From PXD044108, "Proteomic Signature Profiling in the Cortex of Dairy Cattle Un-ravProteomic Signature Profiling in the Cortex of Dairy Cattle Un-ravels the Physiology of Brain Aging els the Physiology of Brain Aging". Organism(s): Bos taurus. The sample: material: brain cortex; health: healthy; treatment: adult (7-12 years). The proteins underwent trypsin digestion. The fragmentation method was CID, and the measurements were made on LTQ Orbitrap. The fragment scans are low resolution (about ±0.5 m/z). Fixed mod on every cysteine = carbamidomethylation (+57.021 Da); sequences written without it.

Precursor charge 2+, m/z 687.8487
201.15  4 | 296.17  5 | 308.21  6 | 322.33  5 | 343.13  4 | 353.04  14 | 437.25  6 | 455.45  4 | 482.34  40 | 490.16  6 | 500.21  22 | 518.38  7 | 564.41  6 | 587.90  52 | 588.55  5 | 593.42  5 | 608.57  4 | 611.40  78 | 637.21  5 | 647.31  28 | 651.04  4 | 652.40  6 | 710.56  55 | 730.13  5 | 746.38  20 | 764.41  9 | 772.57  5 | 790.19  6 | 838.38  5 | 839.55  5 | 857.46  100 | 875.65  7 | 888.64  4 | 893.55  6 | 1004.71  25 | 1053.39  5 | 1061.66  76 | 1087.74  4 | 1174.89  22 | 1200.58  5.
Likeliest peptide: SILGFFVECFR
Assignment confidence: high
PTMs: only the fixed ones; Elemental formula: C65H95N15O16S; Calculated monoisotopic mass: 1373.6802 Da; Precursor error: +1.9 ppm; Intensity explained: 85%; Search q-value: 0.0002; Protein's organism: Bos taurus; Measured neutral mass: 1373.683 Da
Identified fragments:
- 201.15: b2
- 296.17: b3-H2O
- 322.33: y2
- 482.34: y3
- 500.21: b5-H2O
- 518.38: b5
- 587.90: y9++
- 593.42: y4-H2O
- 611.40: y4
- 647.31: b6-H2O
- 710.56: y5
- 746.38: b7-H2O
- 764.41: b7
- 839.55: y6-H2O
- 857.46: y6
- 875.65: b8-H2O
- 893.55: b8
- 1004.71: y7
- 1061.66: y8
- 1174.89: y9
- 1200.58: b10